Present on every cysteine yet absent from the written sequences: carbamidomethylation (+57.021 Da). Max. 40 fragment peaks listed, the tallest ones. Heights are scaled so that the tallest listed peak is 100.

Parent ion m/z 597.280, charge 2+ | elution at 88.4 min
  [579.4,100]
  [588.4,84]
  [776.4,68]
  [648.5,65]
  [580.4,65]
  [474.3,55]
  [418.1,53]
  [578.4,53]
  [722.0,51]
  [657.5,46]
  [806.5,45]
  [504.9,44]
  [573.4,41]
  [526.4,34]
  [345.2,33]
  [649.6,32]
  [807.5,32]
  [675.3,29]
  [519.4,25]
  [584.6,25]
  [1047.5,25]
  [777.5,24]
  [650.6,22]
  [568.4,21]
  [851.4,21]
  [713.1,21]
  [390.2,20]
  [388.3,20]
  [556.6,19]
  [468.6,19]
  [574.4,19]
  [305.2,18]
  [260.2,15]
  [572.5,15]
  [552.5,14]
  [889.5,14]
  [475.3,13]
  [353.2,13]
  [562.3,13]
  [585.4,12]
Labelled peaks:
y3 +QLK	388.3
y4 +M	519.4
y5 +E	648.5
y6 +Q	776.4
y7 +L	889.5
b2 +[Formyl]-M[Oxidation]E	305.2
b3 +L	418.1
b5 +QE	675.3
b8 +MQL	1047.5
a3	390.2
y2 or y4(2+)	260.2
parent-18(2+)	588.4
y5+i	649.6
y6+i	777.5
Proposed sequence: [Formyl]-M[Oxidation]ELQEMQLK
How sure: 45%
Alternative assignments: [Formyl]-M[Oxidation]EIQEMQLK (confidence 45%)
Leucine and isoleucine cannot be told apart here.

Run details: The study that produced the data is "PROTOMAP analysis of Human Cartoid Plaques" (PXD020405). In terms of species, the sample is from Homo sapiens. Conditions of this sample: material: carotid atherosclerotic plaque tissue; clinical group: carotid atherosclerosis; method: SDS-PAGE in-gel tryptic digest, label-free LC-MS/MS; fraction: gel band 14. Digested with trypsin. Fragmented using CID. Fragment tolerance: 0.5 m/z.